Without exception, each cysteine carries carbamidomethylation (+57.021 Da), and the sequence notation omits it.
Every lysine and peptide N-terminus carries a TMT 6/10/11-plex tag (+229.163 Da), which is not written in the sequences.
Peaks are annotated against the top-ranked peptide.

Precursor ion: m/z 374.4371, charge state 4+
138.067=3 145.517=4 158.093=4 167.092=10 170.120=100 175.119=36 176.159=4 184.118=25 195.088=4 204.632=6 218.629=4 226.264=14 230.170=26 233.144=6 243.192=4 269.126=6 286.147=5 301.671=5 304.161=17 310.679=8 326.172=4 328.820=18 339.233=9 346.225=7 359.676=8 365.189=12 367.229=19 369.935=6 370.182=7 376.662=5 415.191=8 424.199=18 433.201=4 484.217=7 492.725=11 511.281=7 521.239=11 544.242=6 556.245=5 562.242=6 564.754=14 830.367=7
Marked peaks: y1 = 175.119, y2 = 304.161, y3 = 433.201, y4 = 562.242, y5^2 = 359.676, y6^2 = 424.199, y7^2 = 492.725, y7^3 = 328.820, y8^2 = 521.239, y9^2 = 564.754, b1 = 367.229, b1^2 = 184.118, b3 = 511.281, y1-NH3 = 158.093, y2-H2O = 286.147, y3-H2O = 415.191, y4-H2O = 544.242, y6-NH3 = 830.367, y7-NH3^2 = 484.217, y9-NH3^2 = 556.245, b2-H2O^2 = 218.629, a1 = 339.233, precursor-H2O^4 = 369.935, precursor-NH3^4 = 370.182, GH-CO internal = 167.092, GH internal = 195.088, tag ion = 230.170
Assignment: HSGHEREEER - 0.99
Mods: only the fixed ones
Molecular formula: C57[13C]4H96N21[15N]O22
Monoisotopic mass: 1493.7174 Da
Matched intensity: 62%
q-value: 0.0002
Protein: DnaJ homolog subfamily B member 14 (DNAJB14, Q8TBM8)
Position in protein: 233-242
Protein's organism: Homo sapiens
Measured neutral mass: 1493.719 Da
Stretches of unproven order: none

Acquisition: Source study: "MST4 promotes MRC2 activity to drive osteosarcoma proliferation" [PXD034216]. Species: Homo sapiens. Proteolytic enzyme: trypsin. Mass spectrometer Orbitrap Fusion, fragmentation HCD.